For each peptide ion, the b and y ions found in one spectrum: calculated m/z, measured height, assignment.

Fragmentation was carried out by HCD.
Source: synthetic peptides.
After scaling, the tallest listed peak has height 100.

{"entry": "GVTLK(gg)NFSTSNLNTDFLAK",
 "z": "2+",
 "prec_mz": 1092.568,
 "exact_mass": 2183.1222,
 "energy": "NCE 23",
 "mass": [1813.908, 1571.770, 1457.727, 1376.717, 1310.659, 1223.627, 1149.590, 1122.579, 1062.558, 1035.547, 1019.516, 1014.523, 964.000, 961.510, 927.455, 921.504, 907.458, 874.478, 808.420, 727.410, 694.377, 613.367, 593.329, 478.302, 371.229, 331.234, 258.145, 218.150, 147.113],
 "h": [9, 66, 48, 17, 100, 46, 11, 52, 34, 64, 25, 73, 33, 29, 7, 21, 41, 71, 36, 31, 25, 85, 17, 40, 8, 23, 16, 33, 11],
 "ann": ["y15", "y14", "y13", "b12", "y12", "y11", "b10", "y10", "b9", "y9", "b18 2+", "y17 2+", "y16 2+", "b8", "b16 2+", "y8", "y15 2+", "b7", "y7", "b6", "y6", "b5", "y5", "y4", "b4", "y3", "b3", "y2", "y1"]}

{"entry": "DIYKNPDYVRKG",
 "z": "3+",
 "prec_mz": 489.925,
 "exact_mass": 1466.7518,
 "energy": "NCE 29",
 "mass": [948.490, 846.399, 834.447, 737.394, 676.870, 634.320, 622.367, 620.328, 538.796, 520.277, 474.749, 459.304, 417.727, 392.182, 360.235, 311.687, 229.118],
 "h": [16, 5, 24, 5, 1, 7, 22, 100, 19, 2, 10, 11, 14, 2, 5, 18, 15],
 "ann": ["y8", "b7", "y7", "y6", "y11 2+", "b5", "y5", "y10 2+", "y9 2+", "b4", "y8 2+", "y4", "y7 2+", "b3", "y3", "y5 2+", "b2"]}

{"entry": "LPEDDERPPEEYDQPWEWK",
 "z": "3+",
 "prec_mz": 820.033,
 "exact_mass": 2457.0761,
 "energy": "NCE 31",
 "mass": [1713.724, 1603.706, 1280.558, 1173.003, 1151.516, 1124.477, 1059.956, 1002.442, 988.452, 944.929, 880.407, 873.425, 802.357, 793.336, 745.367, 648.314, 570.241, 462.235, 455.214, 373.187, 340.187, 333.192, 211.144, 147.113],
 "h": [4, 3, 6, 37, 6, 81, 67, 27, 10, 37, 11, 16, 13, 11, 49, 9, 4, 17, 4, 8, 4, 100, 21, 32],
 "ann": ["b14", "y12", "y9", "y18 2+", "y8", "y17 2+", "y16 2+", "y15 2+", "y7", "y14 2+", "y13 2+", "y6", "y12 2+", "b13 2+", "y5", "y4", "b5", "y3", "b4", "y5 2+", "b3", "y2", "b2", "y1"]}